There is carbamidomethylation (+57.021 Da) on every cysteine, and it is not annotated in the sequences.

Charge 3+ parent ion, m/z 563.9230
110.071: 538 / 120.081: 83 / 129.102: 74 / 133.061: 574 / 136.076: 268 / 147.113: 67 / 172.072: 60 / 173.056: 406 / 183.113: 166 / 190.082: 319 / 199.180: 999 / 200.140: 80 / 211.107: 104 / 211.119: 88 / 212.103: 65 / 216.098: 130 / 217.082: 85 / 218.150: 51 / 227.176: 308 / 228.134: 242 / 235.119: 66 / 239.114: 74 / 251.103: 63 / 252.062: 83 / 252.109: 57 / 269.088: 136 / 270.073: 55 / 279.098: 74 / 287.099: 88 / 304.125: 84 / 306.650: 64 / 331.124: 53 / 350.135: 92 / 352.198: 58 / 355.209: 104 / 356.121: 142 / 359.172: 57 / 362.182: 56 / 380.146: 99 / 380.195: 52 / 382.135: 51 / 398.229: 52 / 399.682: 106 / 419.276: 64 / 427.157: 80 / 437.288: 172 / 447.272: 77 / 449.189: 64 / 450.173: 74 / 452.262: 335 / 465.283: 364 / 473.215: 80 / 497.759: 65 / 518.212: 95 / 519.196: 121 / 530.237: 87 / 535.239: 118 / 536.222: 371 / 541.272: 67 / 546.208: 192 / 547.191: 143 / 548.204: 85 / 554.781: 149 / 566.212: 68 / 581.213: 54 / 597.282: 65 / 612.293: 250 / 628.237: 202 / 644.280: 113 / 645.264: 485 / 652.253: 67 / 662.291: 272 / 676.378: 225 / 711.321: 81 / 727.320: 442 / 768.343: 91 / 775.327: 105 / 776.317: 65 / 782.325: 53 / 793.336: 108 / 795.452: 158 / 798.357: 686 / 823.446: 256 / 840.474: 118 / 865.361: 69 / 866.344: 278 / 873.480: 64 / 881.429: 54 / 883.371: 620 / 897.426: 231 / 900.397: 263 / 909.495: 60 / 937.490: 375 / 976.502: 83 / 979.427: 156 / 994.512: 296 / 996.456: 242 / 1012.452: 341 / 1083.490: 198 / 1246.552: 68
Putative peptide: LNTDYADVADCPHAK
Confidence: confident
PTMs: only the fixed ones
Chemical formula: C71H108N20O26S
Precursor mass error: +0.4 ppm
Explained intensity: 29%
Cleavages seen: 12 of 14
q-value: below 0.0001
Neutral mass: 1688.747 Da
Residues the ladder does not order: L1-N2, T3-D4
Annotation: 110.071 [imm. H] | 129.102 [y1-H2O] | 136.076 [imm. Y] | 147.113 [y1] | 200.140 [a2] | 211.107 [b2-NH3] | 218.150 [y2] | 228.134 [b2] | 306.650 [y5++] | 331.124 [int(NTD)] | 350.135 [int(DYA)] | 355.209 [y3] | 380.146 [int(TDY)] | 399.682 [y7++] | 452.262 [y4] | 612.293 [y5] | 727.320 [y6] | 775.327 [b7-H2O] | 776.317 [b7-NH3] | 793.336 [b7] | 798.357 [y7] | 897.426 [y8] | 1012.452 [y9] | 1083.490 [y10] | 1246.552 [y11]

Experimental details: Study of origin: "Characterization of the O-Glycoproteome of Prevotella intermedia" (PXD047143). The sample material stems from Prevotella intermedia ATCC 25611 = DSM 20706. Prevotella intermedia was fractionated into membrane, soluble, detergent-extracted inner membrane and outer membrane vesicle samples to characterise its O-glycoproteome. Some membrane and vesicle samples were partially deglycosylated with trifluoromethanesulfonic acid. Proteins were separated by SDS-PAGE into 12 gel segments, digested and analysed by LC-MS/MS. Sample conditions: strain: ATCC 25611. The proteins were cleaved with trypsin. Instrument = Orbitrap Fusion Lumos.